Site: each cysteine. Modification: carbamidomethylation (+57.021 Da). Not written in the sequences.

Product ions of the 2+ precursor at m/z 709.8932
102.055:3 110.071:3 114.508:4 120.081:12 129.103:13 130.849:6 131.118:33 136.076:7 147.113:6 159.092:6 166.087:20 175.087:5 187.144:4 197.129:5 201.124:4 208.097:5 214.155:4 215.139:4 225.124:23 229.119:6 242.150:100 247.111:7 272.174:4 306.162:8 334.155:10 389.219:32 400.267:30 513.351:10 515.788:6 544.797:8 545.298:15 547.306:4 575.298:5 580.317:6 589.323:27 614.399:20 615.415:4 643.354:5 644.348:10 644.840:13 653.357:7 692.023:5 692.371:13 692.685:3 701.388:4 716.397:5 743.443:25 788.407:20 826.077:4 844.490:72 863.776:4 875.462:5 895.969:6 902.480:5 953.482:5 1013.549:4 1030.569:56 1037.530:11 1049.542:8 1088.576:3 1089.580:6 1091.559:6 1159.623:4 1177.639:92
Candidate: LQFWTETLPRK
Assignment confidence: 99%
Molecular formula: C67H103N17O17 | Calculated mass: 1417.7718 Da | Neutral mass: 1417.772 Da
Labelled peaks:
- immonium E, 102.055
- immonium F, 120.081
- y1-H2O, 129.103
- y1, 147.113
- immonium W, 159.092
- TL-CO internal, 187.144
- TL-H2O internal, 197.129
- a2, 214.155
- TL internal, 215.139
- b2-NH3, 225.124
- b2, 242.150
- FW-CO internal, 306.162
- FW internal, 334.155
- b3, 389.219
- y3, 400.267
- y4, 513.351
- y8(2+), 515.788
- a4, 547.306
- b4, 575.298
- y9-H2O(2+), 580.317
- y9(2+), 589.323
- y5, 614.399
- y10-H2O(2+), 644.348
- y10-NH3(2+), 644.840
- y10(2+), 653.357
- precursor-NH3(2+), 701.388
- y6, 743.443
- y7, 844.490
- y8-NH3, 1013.549
- y8, 1030.569
- y9-H2O, 1159.623
- y9, 1177.639

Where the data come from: Origin (species): Mus musculus. The study asks how the mRNA-binding protein CLUH organises mitochondrial metabolism in liver cells in response to nutrients. Label-free proteomics compared primary hepatocytes from liver-specific Cluh knockout mice and wild-type littermates, under basal glucose-rich medium and after 2 h of HBSS starvation. The sample: material: primary hepatocytes; genotype: liver-specific Cluh knockout. Digested with trypsin. Instrument and fragmentation method: Q Exactive, HCD.